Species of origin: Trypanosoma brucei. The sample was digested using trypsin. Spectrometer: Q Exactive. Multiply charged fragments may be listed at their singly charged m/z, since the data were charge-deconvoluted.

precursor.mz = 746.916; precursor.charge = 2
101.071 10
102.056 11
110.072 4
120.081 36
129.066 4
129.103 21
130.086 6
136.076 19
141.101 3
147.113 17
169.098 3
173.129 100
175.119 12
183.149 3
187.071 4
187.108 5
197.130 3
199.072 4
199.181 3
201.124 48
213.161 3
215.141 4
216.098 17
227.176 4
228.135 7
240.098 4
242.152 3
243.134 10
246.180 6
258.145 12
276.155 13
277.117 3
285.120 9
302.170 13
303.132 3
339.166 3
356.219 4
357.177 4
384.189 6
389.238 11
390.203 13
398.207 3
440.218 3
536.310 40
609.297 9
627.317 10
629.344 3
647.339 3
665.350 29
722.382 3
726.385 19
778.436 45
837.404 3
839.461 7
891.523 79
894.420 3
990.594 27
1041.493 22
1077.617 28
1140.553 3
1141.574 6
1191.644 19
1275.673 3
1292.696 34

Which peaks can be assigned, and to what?
147.113 = y1+ +K | 276.155 = y2+ +E | 389.238 = y3+ +L | 536.310 = y4+ +F | 665.350 = y5+ +E | 778.436 = y6+ +I | 891.523 = y7+ +L | 990.594 = y8+ +V | 1077.617 = y9+ +S | 1191.644 = y10+ +N | 1292.696 = y11+ +T | 201.124 = b2+ +SL | 302.170 = b3+ +T | 129.103 = y1-H2O+ | 130.086 = y1-NH3+ | 258.145 = y2-H2O+ | 647.339 = y5-H2O+ | 1275.673 = y11-NH3+ | 398.207 = b4-H2O+ | 173.129 = a2+ | 169.098 = internal SV-H2O | 187.108 = internal SV | 199.181 = internal LI-CO | 213.161 = internal VL | 216.098 = internal TN | 227.176 = internal LI | 243.134 = internal IE | 277.117 = internal EF | 285.120 = internal TNS-H2O | 303.132 = internal TNS | 356.219 = internal LIE | 390.203 = internal IEF | 102.056 = immonium E | 120.081 = immonium F

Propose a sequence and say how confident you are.
1) SLTNSVLIEFLEK (confident, 99%)

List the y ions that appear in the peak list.
y1, y2, y3, y4, y5, y6, y7, y8, y9, y10 and y11.